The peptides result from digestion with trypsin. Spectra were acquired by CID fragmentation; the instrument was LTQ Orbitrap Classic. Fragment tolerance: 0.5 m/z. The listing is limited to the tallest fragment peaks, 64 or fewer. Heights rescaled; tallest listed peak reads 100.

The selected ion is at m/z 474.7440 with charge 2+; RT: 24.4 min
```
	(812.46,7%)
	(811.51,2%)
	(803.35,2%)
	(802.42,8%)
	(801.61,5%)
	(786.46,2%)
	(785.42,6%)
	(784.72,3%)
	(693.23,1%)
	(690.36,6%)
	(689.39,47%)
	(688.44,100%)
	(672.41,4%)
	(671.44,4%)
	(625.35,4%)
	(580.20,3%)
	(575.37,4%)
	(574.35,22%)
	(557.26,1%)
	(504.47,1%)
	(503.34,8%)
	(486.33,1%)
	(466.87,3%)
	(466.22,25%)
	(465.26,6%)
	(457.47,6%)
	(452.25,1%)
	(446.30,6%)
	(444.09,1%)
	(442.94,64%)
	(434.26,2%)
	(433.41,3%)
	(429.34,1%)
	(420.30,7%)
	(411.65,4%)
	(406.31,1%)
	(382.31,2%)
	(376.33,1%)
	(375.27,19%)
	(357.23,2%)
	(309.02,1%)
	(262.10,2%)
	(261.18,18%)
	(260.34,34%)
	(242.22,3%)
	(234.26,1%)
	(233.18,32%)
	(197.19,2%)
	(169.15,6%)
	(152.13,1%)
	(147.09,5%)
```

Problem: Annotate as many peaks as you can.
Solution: 688.44 [y6], 260.34 [y2], 233.18 [a2], 574.35 [y5 or b5], 375.27 [b3 or y3], 261.18 [b2], 802.42 [b7], 503.34 [y4], 446.30 [b4], 785.42 [b7-NH3], 801.61 [y7], 147.09 [y1], 672.41 [b6-NH3], 242.22 [y2-H2O], 803.35 [b7 M+1], 786.46 [b7-NH3 M+1], 504.47 [y4 M+1]

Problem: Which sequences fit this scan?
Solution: M[+15.9949]INAQDIK
Probability correct: 0.99

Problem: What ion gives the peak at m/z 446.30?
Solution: At m/z 446.30: b4, corresponding to the first 4 residues (MINA), charge 1+.